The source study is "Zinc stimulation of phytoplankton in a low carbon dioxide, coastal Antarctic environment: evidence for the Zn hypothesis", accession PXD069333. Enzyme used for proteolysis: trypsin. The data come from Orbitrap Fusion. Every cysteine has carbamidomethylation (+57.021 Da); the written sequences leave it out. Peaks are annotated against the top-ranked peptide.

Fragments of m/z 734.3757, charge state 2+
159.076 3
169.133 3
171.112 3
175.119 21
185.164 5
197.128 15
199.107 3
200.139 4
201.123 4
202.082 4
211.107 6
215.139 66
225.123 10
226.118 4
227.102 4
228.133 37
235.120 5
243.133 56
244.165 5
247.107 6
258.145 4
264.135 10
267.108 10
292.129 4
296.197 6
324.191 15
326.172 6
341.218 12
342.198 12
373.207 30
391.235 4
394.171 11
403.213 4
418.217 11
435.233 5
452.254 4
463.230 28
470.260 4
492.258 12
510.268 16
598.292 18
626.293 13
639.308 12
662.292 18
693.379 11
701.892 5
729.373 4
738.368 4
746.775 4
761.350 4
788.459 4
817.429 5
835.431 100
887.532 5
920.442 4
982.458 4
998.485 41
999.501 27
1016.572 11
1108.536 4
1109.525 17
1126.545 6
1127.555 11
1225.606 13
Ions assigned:
  373.207 y3 +PEK
  510.268 y4 +H
  639.308 y5 +E
  738.368 y6 +V
  835.431 y7 +P
  418.217 y7^2+
  998.485 y8 +Y
  1126.545 y9 +Q
  1225.606 y10 +V
  243.133 b2 +EL
  342.198 b3 +V
  470.260 b4 +Q
  258.145 y2-H2O
  492.258 y4-H2O
  817.429 y7-H2O
  1108.536 y9-H2O
  1109.525 y9-NH3
  225.123 b2-H2O
  324.191 b3-H2O
  452.254 b4-H2O
  215.139 a2
  169.133 PV-CO internal
  197.128 PV internal
  199.107 PE-CO internal
  200.139 VQ-CO internal
  227.102 PE internal
  228.133 VQ internal
  235.120 HP internal
  264.135 QY-CO internal
  267.108 EH internal
  292.129 QY internal
  326.172 PVE internal
  341.218 LVQ internal
  463.230 PVEH internal
Matches:
1) ELVQYPVEHPEK (prob. 99%)
Modified residues: none; Precursor mass error: -2.5 ppm; Matched intensity: 71%; Observed mass: 1466.737 Da; Order taken from the database: E1-L2, P10-K12